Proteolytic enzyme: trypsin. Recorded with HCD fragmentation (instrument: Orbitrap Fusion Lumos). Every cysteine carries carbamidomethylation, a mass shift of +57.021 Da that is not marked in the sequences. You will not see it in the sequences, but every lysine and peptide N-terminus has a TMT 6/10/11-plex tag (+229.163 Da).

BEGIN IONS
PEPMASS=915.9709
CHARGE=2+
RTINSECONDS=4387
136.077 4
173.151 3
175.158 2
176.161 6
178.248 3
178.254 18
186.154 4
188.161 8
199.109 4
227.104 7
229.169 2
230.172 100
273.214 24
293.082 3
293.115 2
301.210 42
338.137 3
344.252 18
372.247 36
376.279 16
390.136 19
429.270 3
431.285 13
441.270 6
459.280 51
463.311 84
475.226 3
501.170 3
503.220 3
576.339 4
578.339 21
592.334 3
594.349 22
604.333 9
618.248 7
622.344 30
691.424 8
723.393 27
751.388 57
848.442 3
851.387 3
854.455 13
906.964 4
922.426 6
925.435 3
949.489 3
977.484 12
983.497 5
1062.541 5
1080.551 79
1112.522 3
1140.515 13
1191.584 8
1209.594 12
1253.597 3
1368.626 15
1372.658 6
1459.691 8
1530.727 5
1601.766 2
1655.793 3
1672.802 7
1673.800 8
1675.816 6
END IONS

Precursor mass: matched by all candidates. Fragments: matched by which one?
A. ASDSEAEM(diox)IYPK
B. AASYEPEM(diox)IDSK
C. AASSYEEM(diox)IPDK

B, AASYEPEM(diox)IDSK.

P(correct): 90%
Ions assigned: 376.279 [y1]; 463.311 [y2]; 578.339 [y3]; 691.424 [y4]; 854.455 [y5]; 983.497 [y6]; 1080.551 [y7]; 1209.594 [y8]; 1372.658 [y9]; 1459.691 [y10]; 1530.727 [y11]; 301.210 [b1]; 372.247 [b2]; 459.280 [b3]; 622.344 [b4]; 751.388 [b5]; 848.442 [b6]; 977.484 [b7]; 1140.515 [b8]; 1253.597 [b9]; 1368.626 [b10]; 1062.541 [y7-18]; 1191.584 [y8-18]; 441.270 [b3-18]; 604.333 [b4-18]; 273.214 [a1]; 344.252 [a2]; 431.285 [a3]; 594.349 [a4]; 723.393 [a5]; 949.489 [a7]; 1112.522 [a8]; 906.964 [p-18^2]; 199.109 [internal EP-28]; 227.104 [internal EP]; 293.082 [internal EM(diox)]; 293.115 [internal YE]; 390.136 [internal PEM(diox)]; 503.220 [internal PEM(diox)I]; 618.248 [internal PEM(diox)ID]; 136.077 [Imm-Y]; 230.172 [cleaved tag]